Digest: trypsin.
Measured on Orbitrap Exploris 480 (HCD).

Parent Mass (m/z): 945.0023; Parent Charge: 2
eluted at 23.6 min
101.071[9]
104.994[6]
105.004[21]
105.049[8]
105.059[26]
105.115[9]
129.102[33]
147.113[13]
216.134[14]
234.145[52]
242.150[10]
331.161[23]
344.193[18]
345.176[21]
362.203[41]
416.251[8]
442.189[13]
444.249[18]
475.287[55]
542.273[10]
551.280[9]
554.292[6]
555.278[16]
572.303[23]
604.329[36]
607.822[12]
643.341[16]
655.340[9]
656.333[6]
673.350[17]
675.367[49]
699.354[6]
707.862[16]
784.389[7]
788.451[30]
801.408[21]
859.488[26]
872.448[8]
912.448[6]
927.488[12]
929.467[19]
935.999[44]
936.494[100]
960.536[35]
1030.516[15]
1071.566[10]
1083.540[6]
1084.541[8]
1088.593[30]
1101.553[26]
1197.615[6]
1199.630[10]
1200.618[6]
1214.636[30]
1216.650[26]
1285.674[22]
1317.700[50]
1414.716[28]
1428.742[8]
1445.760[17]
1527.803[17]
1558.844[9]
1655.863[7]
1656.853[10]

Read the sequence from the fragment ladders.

The uncharged mass of the precursor at m/z 945.0023 (2+) is 1887.990 Da.

y ladder (C-terminus first), start = water + proton (19.018):
y1 147.113: +128.095 = K
y2 234.145: +87.032 = S
y3 362.203: +128.058 = Q
y4 475.287: +113.084 = L/I
y5 604.329: +129.042 = E
y6 675.367: +71.038 = A
y7 788.451: +113.084 = L/I
y8 859.488: +71.037 = A
y9 960.536: +101.048 = T
y10 1088.593: +128.057 = Q
y11 1216.650: +128.057 = Q
y12 1317.700: +101.050 = T
y13 1445.760: +128.060 = Q
y14 1558.844: +113.084 = L/I
From the last y ion to the whole peptide (MH+): 330.15 = an unresolved gap

b ions in order from the N-terminus, measured from a proton (1.007):
b2 216.134: +215.127 = possibly K + S
b3 331.161: +115.027 = D
b4 444.249: +113.088 = L/I
b5 572.303: +128.054 = Q
b6 673.350: +101.047 = T
b7 801.408: +128.058 = Q
b8 929.467: +128.059 = Q
b9 1030.516: +101.049 = T
b10 1101.553: +71.037 = A
b11 1214.636: +113.083 = L/I
b12 1285.674: +71.038 = A
b13 1414.716: +129.042 = E
b14 1527.803: +113.087 = L/I
b15 1655.863: +128.060 = Q
Going from the last b ion to the whole peptide (MH+ minus water): 215.12 = possibly K + S

These steps get as far as (215.127 Da)DLQTQQTALAELQSK, leaving the gaps open. L = Leu or Ile.

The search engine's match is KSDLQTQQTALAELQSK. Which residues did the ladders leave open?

KS weighs 215.127, for the gap of 215.127.
Its calculated mass is 1887.990 Da, and the precursor gives 1887.990.

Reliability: 99%
Peak assignments:
mz,ion
936.494,parent-NH3^2
475.287,y4
234.145,y2
1317.700,y12
675.367,y6
935.999,parent-H2O^2
362.203,y3
604.329,y5
960.536,y9
129.102,y1-H2O
1088.593,y10
1214.636,b11
788.451,y7
1414.716,b13
1216.650,y11
859.488,y8
1101.553,b10
331.161,b3
572.303,b5
1285.674,b12
345.176,y3-NH3
801.408,b7
929.467,b8
344.193,y3-H2O
444.249,b4
1445.760,y13
1527.803,b14
673.350,b6
555.278,b5-NH3
643.341,b12^2
707.862,b13^2
1030.516,b9
216.134,b2
147.113,y1
607.822,b11^2
1656.853,y15-NH3
242.150,internal-LQ
542.273,b10-H2O^2
1199.630,y11-NH3
1071.566,y10-NH3
655.340,b6-H2O
101.071,imm(Q)
1558.844,y14
551.280,b10^2
416.251,a4
1428.742,y13-NH3
872.448,y16-NH3^2
1084.541,b10-H2O 13C
1655.863,b15
784.389,b7-NH3
554.292,b5-H2O
1197.615,b11-NH3
1083.540,b10-H2O
912.448,b8-NH3
699.354,b13-NH3^2